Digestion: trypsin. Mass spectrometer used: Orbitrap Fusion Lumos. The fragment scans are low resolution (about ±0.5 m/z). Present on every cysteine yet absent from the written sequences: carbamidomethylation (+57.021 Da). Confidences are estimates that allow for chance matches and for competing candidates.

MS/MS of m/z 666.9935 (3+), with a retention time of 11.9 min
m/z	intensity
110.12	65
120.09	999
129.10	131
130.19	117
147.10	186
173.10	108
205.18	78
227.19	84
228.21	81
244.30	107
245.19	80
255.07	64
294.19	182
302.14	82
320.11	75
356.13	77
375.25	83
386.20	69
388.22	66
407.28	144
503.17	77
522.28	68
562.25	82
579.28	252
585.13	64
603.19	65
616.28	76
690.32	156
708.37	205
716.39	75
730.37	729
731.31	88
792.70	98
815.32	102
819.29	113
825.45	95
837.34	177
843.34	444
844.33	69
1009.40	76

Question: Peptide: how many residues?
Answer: 18 residues in total.

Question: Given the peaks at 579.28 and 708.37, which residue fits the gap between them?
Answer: A residue mass of 129.04, that of glutamate (E), matches the observed gap of 129.09.

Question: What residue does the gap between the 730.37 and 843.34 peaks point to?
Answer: Difference 112.97, in line with leucine or isoleucine (L/I) (residue mass 113.08).

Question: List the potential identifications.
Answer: KVQSTADIFGDEEGDLFK
Confidence in the match: confident

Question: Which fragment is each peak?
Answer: 120.09 is imm(F) | 129.10 is y1-H2O | 147.10 is y1 | 294.19 is y2 | 356.13 is b3 | 407.28 is y3 | 522.28 is y4 | 562.25 is y5-NH3 | 579.28 is y5 | 690.32 is y6-H2O | 708.37 is y6 | 730.37 is b7 | 731.31 is b7 isotope | 819.29 is y7-H2O | 825.45 is b8-H2O | 837.34 is y7 | 843.34 is b8 | 844.33 is b8 isotope | 1009.40 is y9